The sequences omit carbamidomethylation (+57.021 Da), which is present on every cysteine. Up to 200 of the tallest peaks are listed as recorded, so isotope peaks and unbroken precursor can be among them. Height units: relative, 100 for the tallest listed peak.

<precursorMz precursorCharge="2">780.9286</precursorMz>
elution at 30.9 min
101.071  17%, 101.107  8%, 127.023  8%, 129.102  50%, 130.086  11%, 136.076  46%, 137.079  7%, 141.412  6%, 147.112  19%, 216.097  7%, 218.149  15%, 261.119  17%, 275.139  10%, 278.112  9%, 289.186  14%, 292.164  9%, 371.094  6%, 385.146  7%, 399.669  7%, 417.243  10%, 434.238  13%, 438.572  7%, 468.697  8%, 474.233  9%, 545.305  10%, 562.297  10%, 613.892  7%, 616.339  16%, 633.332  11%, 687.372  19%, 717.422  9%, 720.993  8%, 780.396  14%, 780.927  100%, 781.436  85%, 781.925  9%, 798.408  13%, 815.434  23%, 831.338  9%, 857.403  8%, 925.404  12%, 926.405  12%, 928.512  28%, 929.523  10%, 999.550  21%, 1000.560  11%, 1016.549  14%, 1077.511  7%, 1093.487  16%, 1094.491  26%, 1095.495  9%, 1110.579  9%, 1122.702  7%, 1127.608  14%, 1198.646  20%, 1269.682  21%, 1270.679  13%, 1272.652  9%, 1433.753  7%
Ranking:
* KYAAQALQAAQQAAK: firm
Modifications: none; Precursor error: +0.4 ppm; Intensity explained: 64%; Source protein: Uncharacterized protein LOC116289387 isoform X1 (LOC116289387, A0A6P8H6X5); Position in protein: 78-92; Precursor neutral mass: 1559.843 Da; Order taken from the database: K1-Y2
Peak annotations:
m/z 147.112: y1 +K
m/z 218.149: y2 +A
m/z 289.186: y3 +A
m/z 417.243: y4 +Q
m/z 545.305: y5 +Q
m/z 616.339: y6 +A
m/z 687.372: y7 +A
m/z 815.434: y8 +Q
m/z 928.512: y9 +L
m/z 999.550: y10 +A
m/z 1127.608: y11 +Q
m/z 1198.646: y12 +A
m/z 1269.682: y13 +A
m/z 292.164: b2 +KY
m/z 434.238: b4 +AA
m/z 562.297: b5 +Q
m/z 633.332: b6 +A
m/z 1016.549: b10
m/z 1272.652: b12 +QQ
m/z 129.102: y1-H2O
m/z 130.086: y1-NH3
m/z 798.408: y8-NH3
m/z 1110.579: y11-NH3
m/z 275.139: b2-NH3
m/z 101.107: a1
m/z 780.927: precursor 2+
m/z 101.071: imm Q
m/z 136.076: imm Y
m/z 137.079: imm Y iso1
m/z 929.523: y9 iso1
m/z 1000.560: y10 iso1
m/z 1270.679: y13 iso1

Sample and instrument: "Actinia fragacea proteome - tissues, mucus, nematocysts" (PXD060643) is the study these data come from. organism=Actinia fragacea. Recorded for this sample: material: nematocysts; extract: SDT buffer protein extract, trypsin digest. The peptides come from proteins digested with trypsin. Instrument = Q Exactive HF.